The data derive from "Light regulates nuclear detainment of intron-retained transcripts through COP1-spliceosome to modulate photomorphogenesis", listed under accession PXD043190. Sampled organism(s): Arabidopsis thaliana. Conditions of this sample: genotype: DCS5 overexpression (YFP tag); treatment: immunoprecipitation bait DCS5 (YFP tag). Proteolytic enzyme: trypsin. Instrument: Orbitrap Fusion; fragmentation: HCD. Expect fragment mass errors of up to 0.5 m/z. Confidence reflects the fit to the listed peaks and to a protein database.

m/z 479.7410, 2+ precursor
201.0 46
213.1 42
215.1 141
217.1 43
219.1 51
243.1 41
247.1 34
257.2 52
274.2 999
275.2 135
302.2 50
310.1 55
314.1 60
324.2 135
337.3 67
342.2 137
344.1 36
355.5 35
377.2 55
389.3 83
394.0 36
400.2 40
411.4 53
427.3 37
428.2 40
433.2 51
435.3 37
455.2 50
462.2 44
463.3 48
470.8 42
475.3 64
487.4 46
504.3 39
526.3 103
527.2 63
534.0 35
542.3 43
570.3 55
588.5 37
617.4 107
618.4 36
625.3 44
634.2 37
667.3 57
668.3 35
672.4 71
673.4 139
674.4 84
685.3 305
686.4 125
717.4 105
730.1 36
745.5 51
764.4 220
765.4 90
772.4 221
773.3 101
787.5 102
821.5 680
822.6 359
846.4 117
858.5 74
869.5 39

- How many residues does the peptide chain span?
  Number of residues: 8.

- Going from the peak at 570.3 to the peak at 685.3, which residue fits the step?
  The spacing of 115.0 matches aspartate (D), whose residue mass is 115.0.

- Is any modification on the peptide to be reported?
  The answer is no.

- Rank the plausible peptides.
    HGFLDDVR (confidence 99%)

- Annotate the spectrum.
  {"257.2": "y2-NH3", "274.2": "y2", "314.1": "a3", "324.2": "b3-H2O", "342.2": "b3", "389.3": "y3", "427.3": "a4", "504.3": "y4", "542.3": "a5", "570.3": "b5", "617.4": "y5", "618.4": "y5 isotope", "667.3": "b6-H2O", "685.3": "b6", "686.4": "b6 isotope", "764.4": "y6", "765.4": "y6 isotope", "821.5": "y7", "822.6": "y7 isotope"}

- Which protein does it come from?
  E3 ubiquitin-protein ligase HOS1 (HOS1, Q84JU6), residues 275 to 282; number of other genes with the same peptide: 2.

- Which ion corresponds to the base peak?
  m/z 274.2 is y2: the last 2 residues (VR), charge 1+.